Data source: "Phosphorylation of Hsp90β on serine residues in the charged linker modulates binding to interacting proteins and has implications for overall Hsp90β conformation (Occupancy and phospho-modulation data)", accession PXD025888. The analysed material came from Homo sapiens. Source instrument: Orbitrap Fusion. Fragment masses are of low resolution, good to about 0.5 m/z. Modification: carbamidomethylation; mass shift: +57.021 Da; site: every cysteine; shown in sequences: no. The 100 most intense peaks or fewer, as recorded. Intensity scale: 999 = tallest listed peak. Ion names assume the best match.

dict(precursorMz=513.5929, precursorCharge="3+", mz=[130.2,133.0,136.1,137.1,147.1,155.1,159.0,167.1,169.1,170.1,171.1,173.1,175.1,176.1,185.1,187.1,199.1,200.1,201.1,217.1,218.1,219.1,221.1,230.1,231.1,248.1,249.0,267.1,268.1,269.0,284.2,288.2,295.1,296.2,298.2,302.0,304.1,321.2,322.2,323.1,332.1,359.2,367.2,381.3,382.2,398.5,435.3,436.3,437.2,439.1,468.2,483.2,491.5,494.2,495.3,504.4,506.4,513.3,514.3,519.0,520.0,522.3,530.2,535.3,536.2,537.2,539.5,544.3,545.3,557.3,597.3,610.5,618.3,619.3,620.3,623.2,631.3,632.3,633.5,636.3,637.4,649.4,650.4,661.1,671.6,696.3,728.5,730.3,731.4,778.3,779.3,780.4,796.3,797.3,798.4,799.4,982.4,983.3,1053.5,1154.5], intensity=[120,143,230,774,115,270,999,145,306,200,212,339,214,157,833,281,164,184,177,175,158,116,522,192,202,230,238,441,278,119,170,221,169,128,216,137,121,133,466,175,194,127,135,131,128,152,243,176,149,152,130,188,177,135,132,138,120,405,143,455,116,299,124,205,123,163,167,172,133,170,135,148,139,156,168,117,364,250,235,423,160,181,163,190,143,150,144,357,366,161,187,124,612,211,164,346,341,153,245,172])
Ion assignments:
mz,ion
185.1,y1
298.2,y2
435.3,y3
522.3,y4
636.3,y5
796.3,y6
982.4,y7
1053.5,y8
1154.5,y9
557.3,b5
167.1,y1-H2O
618.3,y5-H2O
619.3,y5-NH3
221.1,b2-NH3
367.2,b3-H2O
468.2,b4-H2O or y11+++
159.0,immonium W
637.4,y5 13C
797.3,y6 13C
983.3,y7 13C
Likeliest peptide: K[Label:13C(6)15N(2)]TFTAWCNSHLR[Label:13C(6)15N(4)] 99%
Molecular formula: C55[13C]12H101N15[15N]6O18S
Bonds covered: 9 of 11
Measured neutral mass: 1537.757 Da
Residues the ladder does not order: K1-F3